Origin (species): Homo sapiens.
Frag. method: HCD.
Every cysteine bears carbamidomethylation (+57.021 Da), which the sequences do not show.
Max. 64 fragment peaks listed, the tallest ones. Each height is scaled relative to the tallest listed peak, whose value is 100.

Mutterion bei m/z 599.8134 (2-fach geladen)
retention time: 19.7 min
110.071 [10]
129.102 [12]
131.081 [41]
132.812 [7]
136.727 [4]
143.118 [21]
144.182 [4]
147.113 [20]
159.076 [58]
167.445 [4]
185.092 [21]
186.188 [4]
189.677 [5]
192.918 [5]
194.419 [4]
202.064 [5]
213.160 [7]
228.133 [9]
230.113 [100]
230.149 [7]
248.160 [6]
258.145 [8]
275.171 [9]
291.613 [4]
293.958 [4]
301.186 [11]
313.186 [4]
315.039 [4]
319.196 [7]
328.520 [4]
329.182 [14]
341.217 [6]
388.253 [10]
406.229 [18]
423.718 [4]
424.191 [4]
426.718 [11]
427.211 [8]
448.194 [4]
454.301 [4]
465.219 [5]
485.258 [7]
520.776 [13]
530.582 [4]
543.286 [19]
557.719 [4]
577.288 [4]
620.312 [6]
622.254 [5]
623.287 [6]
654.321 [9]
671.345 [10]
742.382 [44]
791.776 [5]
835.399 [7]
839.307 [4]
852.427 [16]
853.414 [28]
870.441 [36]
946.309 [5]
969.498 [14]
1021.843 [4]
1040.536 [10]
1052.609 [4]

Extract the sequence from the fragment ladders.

With a charge of 2+, the precursor at m/z 599.8134 amounts to 1197.612 Da as a neutral molecule.

The y series is read from the C-terminus and starts from water plus a proton (19.018):
y1 147.113: +128.095 = K
y2 248.160: +101.047 = T
y3 319.196: +71.036 = A
y4 406.229: +87.033 = S
y5 543.286: +137.057 = H
y6 671.345: +128.059 = Q
y7 742.382: +71.037 = A
y8 870.441: +128.059 = Q
y10 1040.536: +170.095 = possibly A + V, or G + L/I (order not shown)
Interval from the last y ion to the full peptide (MH+): 158.08 = possibly A + S, or G + T (order not shown)

Stepping through the b ions from the N-terminus, beginning from a proton (1.007):
b2 159.076: +158.069 = possibly A + S, or G + T (order not shown)
b3 230.113: +71.037 = A
b4 329.182: +99.069 = V

Partial sequence: <158.069>AVQAQHSATK.

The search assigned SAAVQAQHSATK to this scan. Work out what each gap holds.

158.069: SA, 158.069 by calculation
The whole peptide comes to 1197.610 Da, against 1197.612 measured.

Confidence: 99%
Ion assignments:
immonium H	110.07
y1-H2O	129.10
a2	131.08
y1	147.11
b2	159.08
internal VQ	228.13
b3	230.11
y2-H2O	230.15
y2	248.16
y3-H2O	301.19
y3	319.20
b4	329.18
y4	406.23
internal AQHS	424.19
y8-H2O²⁺	426.72
y8-NH3²⁺	427.21
internal QAQH	465.22
y9²⁺	485.26
y10²⁺	520.78
y5	543.29
y6-NH3	654.32
y6	671.35
y7	742.38
y8-H2O	852.43
y8-NH3	853.41
y8	870.44
y10	1040.54